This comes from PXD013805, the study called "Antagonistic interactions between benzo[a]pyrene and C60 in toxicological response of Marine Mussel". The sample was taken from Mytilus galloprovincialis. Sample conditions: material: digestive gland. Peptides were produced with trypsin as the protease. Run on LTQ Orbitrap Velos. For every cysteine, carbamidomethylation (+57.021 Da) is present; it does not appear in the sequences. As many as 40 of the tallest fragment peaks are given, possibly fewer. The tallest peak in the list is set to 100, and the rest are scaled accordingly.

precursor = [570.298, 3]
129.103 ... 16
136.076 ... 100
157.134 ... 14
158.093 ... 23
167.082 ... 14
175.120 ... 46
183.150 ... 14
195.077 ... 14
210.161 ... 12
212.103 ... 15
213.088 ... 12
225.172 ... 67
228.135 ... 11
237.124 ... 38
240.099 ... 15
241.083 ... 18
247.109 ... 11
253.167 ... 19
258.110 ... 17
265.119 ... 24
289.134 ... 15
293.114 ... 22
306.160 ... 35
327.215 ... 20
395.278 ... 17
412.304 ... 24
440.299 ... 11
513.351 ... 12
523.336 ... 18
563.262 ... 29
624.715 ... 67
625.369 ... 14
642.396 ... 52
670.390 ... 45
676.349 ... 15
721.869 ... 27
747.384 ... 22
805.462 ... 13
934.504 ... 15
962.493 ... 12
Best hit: RLGLTEYEAIQEMR (high)
Mods: none
Molecular formula: C73H121N21O24S
Calculated monoisotopic mass: 1707.8614 Da
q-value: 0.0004
Source protein: Creatine kinase (MGAL_10B039074, A0A8B6G3F1)
Residues: 326-339
Neutral mass: 1707.872 Da
Stretches of unproven order: R1-G3, T5-E6, Y7-E8, Q11-E12
What each peak is: 175.12 = y1 | 306.16 = y2 | 563.26 = y4 | 676.35 = y5 | 747.38 = y6 | 327.22 = b3 | 440.30 = b4 | 670.39 = b6 | 962.49 = b8 | 158.09 = y1-NH3 | 289.13 = y2-NH3 | 253.17 = b2-NH3 | 523.34 = b5-H2O | 412.30 = a4 | 642.40 = a6 | 934.50 = a8 | 240.10 = int QE-H2O | 258.11 = int QE | 265.12 = int EY-CO | 293.11 = int EY | 136.08 = imm Y